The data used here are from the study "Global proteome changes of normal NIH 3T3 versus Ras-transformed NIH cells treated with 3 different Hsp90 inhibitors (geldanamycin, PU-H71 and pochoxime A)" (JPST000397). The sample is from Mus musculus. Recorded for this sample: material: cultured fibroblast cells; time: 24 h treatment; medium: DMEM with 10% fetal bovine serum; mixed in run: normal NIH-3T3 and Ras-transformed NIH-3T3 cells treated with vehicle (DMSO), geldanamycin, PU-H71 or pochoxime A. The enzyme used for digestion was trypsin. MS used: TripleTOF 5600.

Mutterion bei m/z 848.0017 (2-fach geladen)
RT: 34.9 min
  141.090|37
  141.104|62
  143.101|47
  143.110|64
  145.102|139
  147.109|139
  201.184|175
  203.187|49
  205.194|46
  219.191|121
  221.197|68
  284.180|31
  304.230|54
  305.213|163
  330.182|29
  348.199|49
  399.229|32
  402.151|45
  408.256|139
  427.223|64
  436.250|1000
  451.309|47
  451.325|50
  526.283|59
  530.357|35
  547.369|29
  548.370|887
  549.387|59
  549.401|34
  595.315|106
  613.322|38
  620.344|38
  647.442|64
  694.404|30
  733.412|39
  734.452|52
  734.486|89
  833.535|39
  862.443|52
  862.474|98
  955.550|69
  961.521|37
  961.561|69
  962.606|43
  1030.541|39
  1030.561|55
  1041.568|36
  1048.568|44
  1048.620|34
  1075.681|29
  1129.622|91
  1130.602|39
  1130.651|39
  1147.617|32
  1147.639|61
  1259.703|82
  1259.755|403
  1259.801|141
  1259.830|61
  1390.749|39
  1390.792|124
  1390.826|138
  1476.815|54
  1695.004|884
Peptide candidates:
1) (itraq8)-MPSLEVSVPK(itraq8)	confident, 99%
PTMs: an iTRAQ 8-plex tag on the N-terminus and an iTRAQ 8-plex tag on K10 | Chemical formula: C62[13C]14H131N17[15N]2O21S | Theoretical neutral mass: 1693.9898 Da | Precursor error: -0.6 ppm | Backbone bonds with an ion: 8 of 9 | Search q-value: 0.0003 | From protein: AHNAK nucleoprotein (Ahnak, E9Q616) | Position in protein: 4684-4693 | Protein's organism: Mus musculus | Measured neutral mass: 1693.989 Da | Residues the ladder does not order: P2-S3
Assignments:
- b(1), 436.250
- y(2), 548.370
- prec, 1695.004
- y(9), 1259.755
- whole tag, 305.213
- a(1), 408.256
- b(5), 862.474
- b(8)-H2O, 1129.622
- int PSLE, 427.223
- y(3), 647.442
- b(8), 1147.639
- b(7)-H2O, 1030.561
- y(1), 451.325
- b(7), 1048.568
- b(4), 733.412
- y(5), 833.535
- b(3), 620.344
- int PSLEVS, 613.322
- b(6), 961.521
- y(7), 1075.681